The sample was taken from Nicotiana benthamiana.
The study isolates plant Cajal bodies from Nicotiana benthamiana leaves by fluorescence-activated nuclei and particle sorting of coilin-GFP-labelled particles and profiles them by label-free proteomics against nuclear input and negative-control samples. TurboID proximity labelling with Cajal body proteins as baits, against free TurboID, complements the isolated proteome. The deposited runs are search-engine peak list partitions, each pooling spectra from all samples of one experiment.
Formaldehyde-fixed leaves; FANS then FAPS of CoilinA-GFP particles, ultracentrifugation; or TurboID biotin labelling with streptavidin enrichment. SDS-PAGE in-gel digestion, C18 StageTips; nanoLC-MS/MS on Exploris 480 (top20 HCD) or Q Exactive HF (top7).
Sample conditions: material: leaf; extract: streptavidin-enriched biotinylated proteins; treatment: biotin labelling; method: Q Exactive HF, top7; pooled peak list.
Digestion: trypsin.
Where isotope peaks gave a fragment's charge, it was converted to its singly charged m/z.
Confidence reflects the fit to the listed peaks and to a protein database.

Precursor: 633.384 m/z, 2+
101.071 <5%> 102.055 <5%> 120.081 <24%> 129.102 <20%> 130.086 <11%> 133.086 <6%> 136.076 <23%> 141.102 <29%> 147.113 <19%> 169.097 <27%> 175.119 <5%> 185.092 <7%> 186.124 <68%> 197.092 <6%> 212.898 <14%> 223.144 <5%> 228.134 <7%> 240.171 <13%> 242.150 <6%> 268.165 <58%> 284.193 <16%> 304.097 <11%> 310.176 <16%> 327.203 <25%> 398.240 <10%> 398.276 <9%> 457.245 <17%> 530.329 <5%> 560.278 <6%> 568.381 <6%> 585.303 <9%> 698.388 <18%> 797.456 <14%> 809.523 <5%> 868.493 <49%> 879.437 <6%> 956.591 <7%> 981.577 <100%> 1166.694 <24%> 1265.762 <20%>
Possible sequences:
1. VK(cam)LAVLQFYK (0.90)
Modifications: carbamidomethylation on K2
Formula: C62H100N14O14
Theoretical neutral mass: 1264.7543 Da
Matched intensity: 63%
Precursor neutral mass: 1264.753 Da
Stretches of unproven order: none
What each peak is:
ion	m/z
Imm-Q	101.071
Imm-F	120.081
y1-H2O	129.102
y1-NH3	130.086
Imm-Y	136.076
y1	147.113
LQ internal	242.150
b2-NH3	268.165
y2	310.176
b3	398.276
y3	457.245
b5	568.381
y4	585.303
y5	698.388
y6	797.456
b7	809.523
y7	868.493
b8	956.591
y8	981.577
y9	1166.694
p	1265.762